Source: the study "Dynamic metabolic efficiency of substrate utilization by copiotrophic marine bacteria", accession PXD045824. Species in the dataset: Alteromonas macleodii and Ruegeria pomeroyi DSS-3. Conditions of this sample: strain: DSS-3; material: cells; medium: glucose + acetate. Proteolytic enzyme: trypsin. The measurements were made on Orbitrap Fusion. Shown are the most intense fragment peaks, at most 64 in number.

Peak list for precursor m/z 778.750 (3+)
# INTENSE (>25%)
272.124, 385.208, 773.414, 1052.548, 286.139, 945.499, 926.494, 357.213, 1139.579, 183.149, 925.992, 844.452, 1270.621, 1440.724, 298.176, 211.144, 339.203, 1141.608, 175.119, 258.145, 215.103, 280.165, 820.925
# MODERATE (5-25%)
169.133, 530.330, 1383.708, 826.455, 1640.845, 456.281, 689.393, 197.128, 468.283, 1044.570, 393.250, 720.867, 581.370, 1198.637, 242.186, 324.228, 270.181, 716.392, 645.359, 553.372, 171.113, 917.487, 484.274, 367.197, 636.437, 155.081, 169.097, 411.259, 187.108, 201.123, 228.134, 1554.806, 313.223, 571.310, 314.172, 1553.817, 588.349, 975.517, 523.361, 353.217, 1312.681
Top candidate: VDGLVPISLGLMSPEHTNSIVR
Confidence: 0.90
Mods: none; Elemental formula: C102H172N28O32S; Monoisotopic mass: 2333.2413 Da; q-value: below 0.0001; From protein: Adenylate/guanylate cyclase (SPOA0207, Q5LL22); Taxon: Ruegeria pomeroyi
Annotated peaks:
- 175.119: y1
- 588.349: y5
- 689.393: y6
- 826.455: y7
- 1052.548: y9
- 1139.579: y10
- 1270.621: y11
- 1383.708: y12
- 1440.724: y13
- 720.867: y13(2+)
- 1553.817: y14
- 1640.845: y15
- 820.925: y15(2+)
- 925.992: y17(2+)
- 215.103: b2
- 272.124: b3
- 385.208: b4
- 484.274: b5
- 917.487: y17-NH3(2+)
- 367.197: b4-H2O
- 187.108: a2
- 357.213: a4
- 456.281: a5
- 169.133: VP-CO internal
- 171.113: GL internal
- 183.149: PI-CO internal
- 197.128: VP internal
- 201.123: IS internal
- 211.144: PI internal
- 258.145: SLG internal
- 270.181: GLV internal
- 280.165: PIS-H2O internal
- 286.139: DGL internal
- 298.176: PIS internal
- 411.259: PISL internal
- 468.283: PISLG internal
- 926.494: y17(2+)+i
Likely interfering peptide: IKAPLIIEAANGPVTAGADEILR (3+, m/z 778.11): b2 242.186, b3 313.223, b5 523.361, y4 530.330, y5 645.359, y6 716.392, y7 773.414, y8 844.452, y9 945.499, y10 1044.570, y12 1198.637, y13 1312.681